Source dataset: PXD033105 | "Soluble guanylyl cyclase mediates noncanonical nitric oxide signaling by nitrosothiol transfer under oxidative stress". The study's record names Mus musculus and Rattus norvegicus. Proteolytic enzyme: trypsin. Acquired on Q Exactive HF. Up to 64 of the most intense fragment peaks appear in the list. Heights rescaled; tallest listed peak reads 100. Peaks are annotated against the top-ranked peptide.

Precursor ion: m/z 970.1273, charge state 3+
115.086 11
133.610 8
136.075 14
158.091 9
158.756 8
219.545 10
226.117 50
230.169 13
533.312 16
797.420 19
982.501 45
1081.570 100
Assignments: 533.31: b3 +[TMT6plex]-TTT | 797.42: b5 +YT | 982.50: b7 +QG | 1081.57: b8 +V | 158.09: y1-NH3 | 226.12: PQ internal | 136.08: imm. Y | 230.17: tag ion
Call: [TMT6plex]-TTTYTQGVPQSQGDLEYQM[Oxidation]STTAR
Assignment confidence: 60%
Also possible: none found
Neutral mass: 2907.360 Da